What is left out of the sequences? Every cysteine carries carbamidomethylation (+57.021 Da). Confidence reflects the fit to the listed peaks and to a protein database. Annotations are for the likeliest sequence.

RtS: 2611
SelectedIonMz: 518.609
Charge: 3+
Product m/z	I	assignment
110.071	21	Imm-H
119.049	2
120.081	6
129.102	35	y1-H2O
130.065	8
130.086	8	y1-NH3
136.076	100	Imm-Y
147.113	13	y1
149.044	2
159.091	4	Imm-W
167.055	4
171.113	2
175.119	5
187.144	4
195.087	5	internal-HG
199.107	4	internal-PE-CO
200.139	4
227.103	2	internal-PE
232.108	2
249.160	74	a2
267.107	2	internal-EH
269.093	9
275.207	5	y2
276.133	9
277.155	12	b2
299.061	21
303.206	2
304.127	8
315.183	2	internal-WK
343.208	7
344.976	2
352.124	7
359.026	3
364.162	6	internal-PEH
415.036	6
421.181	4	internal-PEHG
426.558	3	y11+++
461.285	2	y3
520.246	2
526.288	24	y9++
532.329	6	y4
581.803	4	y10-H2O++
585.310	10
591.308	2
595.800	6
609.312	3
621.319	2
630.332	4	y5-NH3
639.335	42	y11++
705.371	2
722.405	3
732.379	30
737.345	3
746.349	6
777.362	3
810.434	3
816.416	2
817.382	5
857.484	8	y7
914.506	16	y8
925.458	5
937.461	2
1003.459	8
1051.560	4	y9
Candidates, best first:
- YLPEHGPLDAWKK	secure, 99%
Modified residues: none
Monoisotopic mass: 1552.8038 Da
Intensity explained: 66%
Bond coverage: 8 of 12
From protein: Large ribosomal subunit protein uL16 (100120189, A0A7M7GGK3)
Observed mass: 1552.805 Da
Order not fixed by the main ion series: Y1-L2, P3-E4, P7-D9

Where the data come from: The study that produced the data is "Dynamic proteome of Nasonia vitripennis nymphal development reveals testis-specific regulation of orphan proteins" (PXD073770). Source species: Nasonia vitripennis. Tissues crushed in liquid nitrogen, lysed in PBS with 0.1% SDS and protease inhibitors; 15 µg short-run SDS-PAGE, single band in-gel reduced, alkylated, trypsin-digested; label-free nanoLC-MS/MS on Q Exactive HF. Cleavage enzyme: trypsin. Acquisition was done on Q Exactive HF.